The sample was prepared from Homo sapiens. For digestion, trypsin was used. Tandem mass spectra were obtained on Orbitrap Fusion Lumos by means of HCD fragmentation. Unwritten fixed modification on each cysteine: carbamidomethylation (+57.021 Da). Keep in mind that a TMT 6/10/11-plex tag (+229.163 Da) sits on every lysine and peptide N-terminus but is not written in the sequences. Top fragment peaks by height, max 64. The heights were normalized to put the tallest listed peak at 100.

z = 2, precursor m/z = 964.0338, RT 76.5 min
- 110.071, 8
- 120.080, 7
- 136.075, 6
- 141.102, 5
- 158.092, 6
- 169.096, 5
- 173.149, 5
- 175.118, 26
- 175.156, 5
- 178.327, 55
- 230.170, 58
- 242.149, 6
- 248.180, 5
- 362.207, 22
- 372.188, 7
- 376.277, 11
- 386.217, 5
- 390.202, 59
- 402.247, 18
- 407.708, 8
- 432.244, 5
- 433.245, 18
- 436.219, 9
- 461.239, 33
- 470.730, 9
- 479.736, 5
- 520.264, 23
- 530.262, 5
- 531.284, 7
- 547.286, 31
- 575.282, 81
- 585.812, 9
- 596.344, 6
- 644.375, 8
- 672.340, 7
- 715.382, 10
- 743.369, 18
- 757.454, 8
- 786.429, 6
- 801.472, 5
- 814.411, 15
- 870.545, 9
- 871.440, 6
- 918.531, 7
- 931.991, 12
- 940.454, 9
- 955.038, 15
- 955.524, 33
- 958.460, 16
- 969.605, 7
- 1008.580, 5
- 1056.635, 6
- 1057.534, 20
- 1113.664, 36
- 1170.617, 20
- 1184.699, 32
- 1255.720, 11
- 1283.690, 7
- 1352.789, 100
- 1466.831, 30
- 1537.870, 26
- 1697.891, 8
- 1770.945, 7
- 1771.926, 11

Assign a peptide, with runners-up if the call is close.
CANPAAGSVILLENLR
How sure: 99%

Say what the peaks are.
- internal PA-CO, 141.10
- y1-NH3, 158.09
- internal PA, 169.10
- y1, 175.12
- intact tag, 230.17
- a1, 362.21
- b1, 390.20
- y3, 402.25
- a2, 433.25
- b2, 461.24
- y4, 531.28
- a3, 547.29
- b3, 575.28
- y5, 644.38
- b4, 672.34
- b5, 743.37
- y6, 757.45
- b6, 814.41
- y7, 870.55
- b7, 871.44
- b8-H2O, 940.45
- precursor-H2O²⁺, 955.04
- precursor-NH3²⁺, 955.52
- b8, 958.46
- y8, 969.61
- y9, 1056.64
- b9, 1057.53
- y10, 1113.66
- b10, 1170.62
- y11, 1184.70
- y12, 1255.72
- b11, 1283.69
- y13, 1352.79
- y14, 1466.83
- y15, 1537.87